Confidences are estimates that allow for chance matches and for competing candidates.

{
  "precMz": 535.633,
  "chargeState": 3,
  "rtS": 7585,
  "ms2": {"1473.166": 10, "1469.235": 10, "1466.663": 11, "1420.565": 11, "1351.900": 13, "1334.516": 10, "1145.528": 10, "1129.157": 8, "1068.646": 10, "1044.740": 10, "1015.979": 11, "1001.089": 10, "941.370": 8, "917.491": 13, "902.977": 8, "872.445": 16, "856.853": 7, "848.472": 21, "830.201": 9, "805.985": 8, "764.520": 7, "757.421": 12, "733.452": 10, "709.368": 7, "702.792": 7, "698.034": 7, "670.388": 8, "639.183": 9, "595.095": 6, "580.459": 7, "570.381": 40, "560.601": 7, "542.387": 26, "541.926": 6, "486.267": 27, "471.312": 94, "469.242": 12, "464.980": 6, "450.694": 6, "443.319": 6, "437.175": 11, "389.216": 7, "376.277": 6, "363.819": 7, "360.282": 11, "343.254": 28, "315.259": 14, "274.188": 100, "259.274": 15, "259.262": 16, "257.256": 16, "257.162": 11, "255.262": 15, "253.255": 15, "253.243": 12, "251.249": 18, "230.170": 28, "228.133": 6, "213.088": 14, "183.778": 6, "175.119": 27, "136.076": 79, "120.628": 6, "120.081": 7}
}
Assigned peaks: 175.119 = y1, 274.188 = y2, 389.216 = y3, 486.267 = y4, 670.388 = y6, 757.421 = y7, 872.445 = y8, 343.254 = b1, 471.312 = b2, 570.381 = b3, 733.452 = b4, 848.472 = b5, 257.162 = y2-NH3, 469.242 = y4-NH3, 917.491 = b6-H2O, 315.259 = a1, 443.319 = a2, 542.387 = a3, 213.088 = int. PD, 228.133 = int. QV, 136.076 = immonium Y, 230.170 = whole tag
What it could be:
1. [TMT6plex]-IQVYDSALPDVR 99%
Molecular formula: C69[13C]4H118N17[15N]O22
Intensity explained: 60%
Bonds covered: 10 of 11
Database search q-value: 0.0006
Protein match: Protocadherin Fat 4 (MGAL_10B040811, A0A8B6CNR6)
Taxon: Mytilus galloprovincialis

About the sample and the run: Sample source (organism): Mytilus galloprovincialis. Sample conditions: material: oocytes; multiplexed conditions: seawater control, DMSO 1.5 M, ethylene glycol 1.5 M, each cryoprotectant with flash freezing or monitored slow freezing; fraction: 4. Proteins were digested with trypsin. Spectra from LTQ Orbitrap Elite.